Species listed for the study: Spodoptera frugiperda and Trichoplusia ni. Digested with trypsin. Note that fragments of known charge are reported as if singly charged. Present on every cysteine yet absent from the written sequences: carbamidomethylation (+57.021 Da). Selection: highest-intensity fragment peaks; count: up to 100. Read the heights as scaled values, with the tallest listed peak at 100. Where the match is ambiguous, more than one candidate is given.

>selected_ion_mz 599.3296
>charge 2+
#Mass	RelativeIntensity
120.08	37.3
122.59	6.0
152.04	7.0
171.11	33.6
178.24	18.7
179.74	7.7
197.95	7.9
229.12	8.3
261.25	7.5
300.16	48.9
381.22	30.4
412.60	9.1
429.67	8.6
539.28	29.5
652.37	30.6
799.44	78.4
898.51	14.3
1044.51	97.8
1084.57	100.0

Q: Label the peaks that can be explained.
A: 381.22 is y3, 539.28 is y5, 652.37 is y6, 799.44 is y7, 898.51 is y8, 1084.57 is y10, 171.11 is b2, 300.16 is b3, 229.12 is internal EV, 120.08 is F immonium

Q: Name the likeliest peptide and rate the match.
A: IGEVFLSAFSK, probability 0.99